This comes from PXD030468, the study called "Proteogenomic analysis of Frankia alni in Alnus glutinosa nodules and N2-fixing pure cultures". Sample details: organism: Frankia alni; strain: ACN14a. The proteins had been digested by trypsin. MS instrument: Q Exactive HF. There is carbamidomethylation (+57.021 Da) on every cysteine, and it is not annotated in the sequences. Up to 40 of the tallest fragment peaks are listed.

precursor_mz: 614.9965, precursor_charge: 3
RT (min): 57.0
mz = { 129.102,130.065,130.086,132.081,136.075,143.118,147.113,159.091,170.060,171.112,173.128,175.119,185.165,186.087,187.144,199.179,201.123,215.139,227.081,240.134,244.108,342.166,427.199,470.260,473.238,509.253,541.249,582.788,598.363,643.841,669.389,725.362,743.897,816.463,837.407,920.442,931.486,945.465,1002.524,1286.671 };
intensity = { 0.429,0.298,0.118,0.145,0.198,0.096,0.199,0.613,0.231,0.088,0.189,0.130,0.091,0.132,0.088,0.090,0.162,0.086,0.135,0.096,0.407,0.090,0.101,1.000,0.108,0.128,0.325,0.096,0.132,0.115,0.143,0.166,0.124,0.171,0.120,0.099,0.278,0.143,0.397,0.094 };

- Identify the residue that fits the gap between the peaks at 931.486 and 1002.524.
  A difference of 71.038 is observed; it matches alanine (A), residue mass 71.037.

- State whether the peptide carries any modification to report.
  No, nothing to report.

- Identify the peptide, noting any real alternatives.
  WGISIANVADFAKPPEK 99%

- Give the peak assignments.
  - y4, 470.260
- imm. W, 159.091
- y1-H2O, 129.102
- b2, 244.108
- y9, 1002.524
- y8, 931.486
- y1, 147.113
- IS-CO internal, 173.128
- y7, 816.463
- b7-NH3, 725.362
- IS internal, 201.123
- y6, 669.389
- AN internal, 186.087
- y14^2+, 743.897
- y1-NH3, 130.086
- y12^2+, 643.841
- GI-CO internal, 143.118
- y12, 1286.671
- GI internal, 171.112

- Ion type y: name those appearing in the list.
  y1, y4, y6, y7, y8, y9, y12 and y14.

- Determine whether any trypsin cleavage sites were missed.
  No missed cleavages.

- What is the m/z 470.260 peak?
  You are looking at y4 at m/z 470.260, which corresponds to the last 4 residues (PPEK), charge 1+.

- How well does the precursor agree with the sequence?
  The calculated m/z comes out at 614.9965, for an error of 0.0 ppm.